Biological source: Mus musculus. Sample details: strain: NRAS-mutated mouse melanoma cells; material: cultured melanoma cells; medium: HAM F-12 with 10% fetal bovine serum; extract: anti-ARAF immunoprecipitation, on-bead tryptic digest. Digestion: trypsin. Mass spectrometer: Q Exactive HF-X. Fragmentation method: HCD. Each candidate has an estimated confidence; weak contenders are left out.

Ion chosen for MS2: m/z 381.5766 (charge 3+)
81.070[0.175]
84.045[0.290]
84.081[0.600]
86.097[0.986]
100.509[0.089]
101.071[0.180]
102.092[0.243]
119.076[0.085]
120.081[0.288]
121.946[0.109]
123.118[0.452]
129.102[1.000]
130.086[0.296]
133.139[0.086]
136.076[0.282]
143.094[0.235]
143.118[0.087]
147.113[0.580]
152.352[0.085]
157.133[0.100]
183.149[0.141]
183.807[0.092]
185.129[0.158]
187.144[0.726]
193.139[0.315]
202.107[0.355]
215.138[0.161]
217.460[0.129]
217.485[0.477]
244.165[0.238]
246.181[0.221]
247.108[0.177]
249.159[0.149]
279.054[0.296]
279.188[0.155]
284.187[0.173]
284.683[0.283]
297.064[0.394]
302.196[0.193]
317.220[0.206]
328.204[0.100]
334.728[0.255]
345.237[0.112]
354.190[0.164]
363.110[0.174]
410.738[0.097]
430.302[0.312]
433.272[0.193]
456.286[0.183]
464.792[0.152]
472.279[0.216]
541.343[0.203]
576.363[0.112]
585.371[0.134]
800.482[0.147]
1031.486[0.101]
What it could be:
1. TLKELQLAVK - 0.99
Formula: C52H95N13O15; Monoisotopic mass: 1141.7071 Da; Precursor error: +0.8 ppm; Intensity explained: 47%; From protein: BC005685 protein (BC005685, Q99J11); Taxon: Mus musculus; Neutral mass: 1141.708 Da; Residues whose order the peaks leave open: T1-L2
Labelled peaks:
81.070[0.175] = ?
84.045[0.290] = imm(E-H2O)
84.081[0.600] = imm(K-NH3)
86.097[0.986] = imm(L/I)
100.509[0.089] = ?
101.071[0.180] = imm(Q)
102.092[0.243] = ?
119.076[0.085] = ?
120.081[0.288] = ?
121.946[0.109] = ?
123.118[0.452] = ?
129.102[1.000] = y1-H2O
130.086[0.296] = y1-NH3
133.139[0.086] = ?
136.076[0.282] = ?
143.094[0.235] = ?
143.118[0.087] = ?
147.113[0.580] = y1
152.352[0.085] = ?
157.133[0.100] = ?
183.149[0.141] = ?
183.807[0.092] = ?
185.129[0.158] = ?
187.144[0.726] = a2
193.139[0.315] = ?
202.107[0.355] = ?
215.138[0.161] = b2
217.460[0.129] = ?
217.485[0.477] = ?
244.165[0.238] = ?
246.181[0.221] = y2
247.108[0.177] = ?
249.159[0.149] = ?
279.054[0.296] = ?
279.188[0.155] = ?
284.187[0.173] = ?
284.683[0.283] = ?
297.064[0.394] = ?
302.196[0.193] = ?
317.220[0.206] = y3
328.204[0.100] = ?
334.728[0.255] = ?
345.237[0.112] = ?
354.190[0.164] = ?
363.110[0.174] = ?
410.738[0.097] = ?
430.302[0.312] = y4
433.272[0.193] = ?
456.286[0.183] = y8-NH3 2+
464.792[0.152] = y8 2+
472.279[0.216] = b4
541.343[0.203] = y5-NH3
576.363[0.112] = ?
585.371[0.134] = b5
800.482[0.147] = y7
1031.486[0.101] = ?